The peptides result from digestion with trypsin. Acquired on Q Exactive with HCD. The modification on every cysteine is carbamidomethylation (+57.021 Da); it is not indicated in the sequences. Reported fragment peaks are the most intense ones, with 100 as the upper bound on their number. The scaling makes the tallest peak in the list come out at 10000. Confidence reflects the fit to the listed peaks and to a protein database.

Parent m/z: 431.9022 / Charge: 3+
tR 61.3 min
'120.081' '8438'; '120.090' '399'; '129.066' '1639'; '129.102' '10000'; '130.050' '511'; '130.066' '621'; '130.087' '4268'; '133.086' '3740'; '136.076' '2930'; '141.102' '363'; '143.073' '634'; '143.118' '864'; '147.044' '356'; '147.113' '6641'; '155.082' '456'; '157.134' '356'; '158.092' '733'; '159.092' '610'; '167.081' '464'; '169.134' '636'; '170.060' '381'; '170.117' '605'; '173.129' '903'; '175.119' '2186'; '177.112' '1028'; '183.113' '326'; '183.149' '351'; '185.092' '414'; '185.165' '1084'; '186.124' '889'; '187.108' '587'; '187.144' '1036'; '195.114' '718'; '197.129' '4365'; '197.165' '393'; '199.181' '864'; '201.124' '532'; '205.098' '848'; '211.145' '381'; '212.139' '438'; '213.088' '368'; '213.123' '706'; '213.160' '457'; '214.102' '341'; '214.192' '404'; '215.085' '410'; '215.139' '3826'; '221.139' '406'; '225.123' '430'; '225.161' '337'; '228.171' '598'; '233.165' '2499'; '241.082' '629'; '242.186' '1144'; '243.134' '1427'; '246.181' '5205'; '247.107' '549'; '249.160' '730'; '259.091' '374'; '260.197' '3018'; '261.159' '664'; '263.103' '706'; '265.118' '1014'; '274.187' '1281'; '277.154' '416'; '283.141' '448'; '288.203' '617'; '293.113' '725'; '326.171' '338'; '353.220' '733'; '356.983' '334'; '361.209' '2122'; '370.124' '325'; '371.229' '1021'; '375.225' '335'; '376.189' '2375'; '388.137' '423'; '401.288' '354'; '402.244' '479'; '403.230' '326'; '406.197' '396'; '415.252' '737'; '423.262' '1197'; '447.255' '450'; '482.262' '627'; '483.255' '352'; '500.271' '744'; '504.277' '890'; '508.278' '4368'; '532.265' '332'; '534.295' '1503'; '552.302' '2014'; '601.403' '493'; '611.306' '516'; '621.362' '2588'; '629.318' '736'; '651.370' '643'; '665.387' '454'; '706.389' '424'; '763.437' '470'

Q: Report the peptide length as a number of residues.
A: Length: 10 residues.

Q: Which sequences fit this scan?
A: KLEEELEYLK, 0.99

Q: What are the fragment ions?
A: y1+ (147.113); y2+ (260.197); y3+ (423.262); y4+ (552.302); y5+ (665.387); b2+ (242.186); b3+ (371.229); b4+ (500.271); b5+ (629.318); y1-H2O+ (129.102); y1-NH3+ (130.087); y4-H2O+ (534.295); b2-NH3+ (225.161); b3-H2O+ (353.220); b3-H2O++ (177.112); b4-H2O+ (482.262); b5-H2O+ (611.306); a2+ (214.192); int. EEE-H2O (370.124); int. EEE (388.137); int. LEY (406.197); immonium Y (136.076)

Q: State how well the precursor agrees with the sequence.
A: The m/z calculates to 431.9027, so the error is -1.2 ppm.